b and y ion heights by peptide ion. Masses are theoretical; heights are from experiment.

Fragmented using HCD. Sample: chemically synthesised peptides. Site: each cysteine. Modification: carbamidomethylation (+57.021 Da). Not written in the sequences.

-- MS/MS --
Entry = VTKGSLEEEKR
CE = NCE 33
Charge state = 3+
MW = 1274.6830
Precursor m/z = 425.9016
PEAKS
    175.12|42 (y1)
    201.12|17 (b2)
    216.63|3 (y3^2)
    281.15|2 (y4^2)
    303.21|27 (y2)
    345.67|3 (y5^2)
    386.24|6 (b4)
    402.22|8 (y6^2)
    432.26|30 (y3)
    445.73|8 (y7^2)
    473.27|4 (b5)
    474.24|44 (y8^2)
    538.29|72 (y9^2)
    561.30|60 (y4)
    586.36|3 (b6)
    588.81|31 (y10^2)
    690.34|55 (y5)
    803.43|20 (y6)
    890.46|24 (y7)
    947.48|100 (y8)

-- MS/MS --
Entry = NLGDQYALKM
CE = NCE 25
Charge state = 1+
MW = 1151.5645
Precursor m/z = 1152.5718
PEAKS
    228.13|9 (b2)
    278.15|16 (y2)
    391.24|11 (y3)
    400.18|19 (b4)
    462.27|32 (y4)
    528.24|36 (b5)
    625.34|49 (y5)
    691.30|55 (b6)
    753.40|63 (y6)
    762.34|100 (b7)
    868.42|14 (y7)
    875.43|97 (b8)
    925.44|40 (y8)
    1003.52|58 (b9)
    1038.53|16 (y9)

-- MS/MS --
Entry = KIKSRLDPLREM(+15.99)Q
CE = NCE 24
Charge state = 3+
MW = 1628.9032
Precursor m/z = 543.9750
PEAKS
    147.08|5 (y1)
    242.19|3 (b2)
    395.20|1 (y6^2)
    421.27|100 (b7^2)
    630.82|4 (y10^2)
    694.87|23 (y11^2)
    742.42|1 (b12^2)
    751.41|26 (y12^2)
    789.39|38 (y6)

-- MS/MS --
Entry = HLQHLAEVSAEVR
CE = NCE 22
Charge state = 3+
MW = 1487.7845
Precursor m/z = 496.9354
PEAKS
    175.12|3 (y1)
    237.64|1 (y4^2)
    251.15|6 (b2)
    258.64|19 (b4^2)
    274.19|27 (y2)
    281.15|4 (y5^2)
    315.18|68 (b5^2)
    330.69|6 (y6^2)
    350.70|77 (b6^2)
    379.21|2 (b3)
    395.21|2 (y7^2)
    403.23|7 (y3)
    415.22|100 (b7^2)
    430.73|2 (y8^2)
    464.75|44 (b8^2)
    474.27|16 (y4)
    487.27|5 (y9^2)
    508.27|15 (b9^2)
    516.27|27 (b4)
    543.79|2 (b10^2)
    555.80|2 (y10^2)
    561.30|44 (y5)
    608.31|10 (b11^2)
    619.83|3 (y11^2)
    629.35|3 (b5)
    657.84|1 (b12^2)
    660.37|17 (y6)
    676.37|5 (y12^2)
    700.39|2 (b6)
    789.41|20 (y7)
    829.43|5 (b7)
    860.45|21 (y8)
    928.50|1 (b8)
    973.53|1 (y9)

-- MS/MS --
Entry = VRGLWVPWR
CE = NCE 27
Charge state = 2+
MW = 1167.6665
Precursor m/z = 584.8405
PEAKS
    175.12|93 (y1)
    256.18|49 (b2)
    458.25|48 (y3)
    557.32|23 (y4)
    612.36|12 (b5)
    711.43|100 (b6)
    743.40|30 (y5)
    913.50|100 (y7)
    994.56|80 (b8)

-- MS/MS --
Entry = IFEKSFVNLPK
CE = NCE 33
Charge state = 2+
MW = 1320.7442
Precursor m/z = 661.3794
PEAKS
    147.11|11 (y1)
    244.17|100 (y2)
    261.16|35 (b2)
    357.25|8 (y3)
    390.20|7 (b3)
    466.78|15 (y8^2)
    471.29|11 (y4)
    483.26|1 (b8^2)
    518.30|3 (b4)
    531.30|10 (y9^2)
    570.36|9 (y5)
    604.84|37 (y10^2)
    605.33|27 (b5)
    717.43|13 (y6)
    752.40|3 (b6)
    804.46|55 (y7)
    851.47|6 (b7)
    932.56|33 (y8)
    965.51|15 (b8)
    1061.60|39 (y9)
    1078.59|10 (b9)
    1208.67|8 (y10)